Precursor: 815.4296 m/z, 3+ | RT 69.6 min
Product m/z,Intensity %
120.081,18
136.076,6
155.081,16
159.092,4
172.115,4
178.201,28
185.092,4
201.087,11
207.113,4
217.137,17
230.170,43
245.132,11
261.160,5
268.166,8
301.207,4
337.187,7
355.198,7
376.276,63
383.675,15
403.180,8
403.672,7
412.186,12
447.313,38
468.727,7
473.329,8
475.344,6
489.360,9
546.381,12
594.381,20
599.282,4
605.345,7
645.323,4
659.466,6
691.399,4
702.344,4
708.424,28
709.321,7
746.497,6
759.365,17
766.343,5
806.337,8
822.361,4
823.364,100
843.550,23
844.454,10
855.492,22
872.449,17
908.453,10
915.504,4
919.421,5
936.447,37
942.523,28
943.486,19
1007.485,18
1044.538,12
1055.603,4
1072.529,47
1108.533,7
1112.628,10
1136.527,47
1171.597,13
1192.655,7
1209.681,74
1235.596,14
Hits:
1) (tmt)-SM(ox)MNGGLAEVPGLSFNFAK(tmt) - 0.50
2) (tmt)-SMM(ox)NGGLAEVPGLSFNFAK(tmt) - 0.50
Same sequence; the site is what is uncertain.
Protein match: Peroxisomal multifunctional enzyme type 2 (Hsd17b4, P51660)
Residues: 384-402
Taxon: Mus musculus
Measured neutral mass: 2443.267 Da
Ions assigned under the best match: 376.276 y1 | 447.313 y2 | 594.381 y3 | 708.424 y4 | 855.492 y5 | 942.523 y6 | 1055.603 y7 | 1112.628 y8 | 1209.681 y9 | 605.345 y9²⁺ | 709.321 b4 | 766.343 b5 | 823.364 b6 | 936.447 b7 | 1007.485 b8 | 1136.527 b9 | 1235.596 b10 | 691.399 y4-NH3 | 1192.655 y9-NH3 | 645.323 b4-CH4SO | 702.344 b5-CH4SO | 759.365 b6-CH4SO | 806.337 b6-NH3 | 872.449 b7-CH4SO | 919.421 b7-NH3 | 943.486 b8-CH4SO | 1072.529 b9-CH4SO | 1171.597 b10-CH4SO | 908.453 a7 | 1108.533 a9 | 155.081 int. PG | 201.087 int. AE | 268.166 int. PGL | 355.198 int. PGLS | 120.081 Imm-F | 230.170 whole tag

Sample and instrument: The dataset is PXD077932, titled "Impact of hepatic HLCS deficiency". Taxon: Mus musculus. Experimental condition: run type: fraction series; material: liver; genotype: Hlcs floxed; time: 24 h fasted; tmt mix: eGFP-injected control and iCre-injected Hlcs liver knockout; fraction: 11. Proteins were digested with trypsin. MS/MS on Orbitrap Fusion Lumos, fragmentation by HCD.